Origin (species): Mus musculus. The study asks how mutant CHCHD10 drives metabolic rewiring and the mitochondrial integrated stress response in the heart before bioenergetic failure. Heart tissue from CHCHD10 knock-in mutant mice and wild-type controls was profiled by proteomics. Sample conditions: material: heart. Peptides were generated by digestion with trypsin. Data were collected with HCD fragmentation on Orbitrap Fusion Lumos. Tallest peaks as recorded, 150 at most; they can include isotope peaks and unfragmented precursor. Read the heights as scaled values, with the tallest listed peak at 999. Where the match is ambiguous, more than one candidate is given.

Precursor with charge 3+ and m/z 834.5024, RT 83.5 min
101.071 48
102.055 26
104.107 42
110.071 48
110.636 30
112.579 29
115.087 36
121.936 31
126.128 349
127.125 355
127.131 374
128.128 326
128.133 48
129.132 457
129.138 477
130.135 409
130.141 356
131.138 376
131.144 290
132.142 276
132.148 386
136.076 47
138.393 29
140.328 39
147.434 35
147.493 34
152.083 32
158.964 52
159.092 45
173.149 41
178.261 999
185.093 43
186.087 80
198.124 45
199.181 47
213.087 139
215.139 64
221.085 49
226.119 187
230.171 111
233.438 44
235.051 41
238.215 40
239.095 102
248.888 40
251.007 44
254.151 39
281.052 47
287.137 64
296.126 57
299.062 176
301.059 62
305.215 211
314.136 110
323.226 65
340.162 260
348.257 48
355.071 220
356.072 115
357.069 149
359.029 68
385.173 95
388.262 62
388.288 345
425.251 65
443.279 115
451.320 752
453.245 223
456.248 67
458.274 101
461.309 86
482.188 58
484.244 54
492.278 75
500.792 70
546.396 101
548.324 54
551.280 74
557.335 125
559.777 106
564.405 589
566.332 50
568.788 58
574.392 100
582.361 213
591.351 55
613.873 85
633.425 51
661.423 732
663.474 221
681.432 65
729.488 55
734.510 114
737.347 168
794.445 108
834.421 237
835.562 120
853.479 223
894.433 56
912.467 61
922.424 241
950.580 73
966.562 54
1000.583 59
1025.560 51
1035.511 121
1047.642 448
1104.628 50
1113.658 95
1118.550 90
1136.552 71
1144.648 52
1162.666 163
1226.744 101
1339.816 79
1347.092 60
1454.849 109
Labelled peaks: 451.32 [y1 +K[+304.2071]] | 564.41 [y2 +L] | 663.47 [y3 +V] | 734.51 [y4 +A] | 950.58 [y6 +DT] | 1047.64 [y7 +P] | 1162.67 [y8 +D] | 661.42 [b3 +DIK[+304.2071]] | 1000.58 [b6 +PQN] | 500.79 [b6++] | 1113.66 [b7 +L] | 557.34 [b7++] | 1226.74 [b8 +L] | 613.87 [b8++] | 1339.82 [b9 +L] | 1454.85 [b10 +D] | 546.40 [y2-H2O] | 1144.65 [y8-H2O] | 492.28 [b6-NH3++] | 548.32 [b7-H2O++] | 633.43 [a3] | 296.13 [internal-PDT-H2O] | 314.14 [internal-PDT] | 340.16 [internal-PQN] | 385.17 [internal-PDTA] | 453.25 [internal-PQNL] | 484.24 [internal-PDTAV] | 566.33 [internal-PQNLL] | 101.07 [immonium Q] | 305.22 [tag ion] | 126.13 [reporter ion] | 127.13 [reporter ion] | 127.13 [reporter ion] | 128.13 [reporter ion] | 128.13 [reporter ion] | 129.13 [reporter ion] | 129.14 [reporter ion] | 130.14 [reporter ion] | 130.14 [reporter ion] | 131.14 [reporter ion] | 131.14 [reporter ion] | 132.14 [reporter ion] | 132.15 [reporter ion]
Leading candidate: DIK[+304.2071]PQNLLLDPDTAVLK[+304.2071]
Probability: 99%
PTMs: a TMTpro tag on K3 and a TMTpro tag on K17; Elemental formula: C101[13C]14H195N23[15N]4O33; Theoretical neutral mass: 2500.4762 Da; Cleavages seen: 11 of 16; Species: Mus musculus; Measured neutral mass: 2500.485 Da; Residues whose order the peaks leave open: D1-K3, P4-N6, D12-T13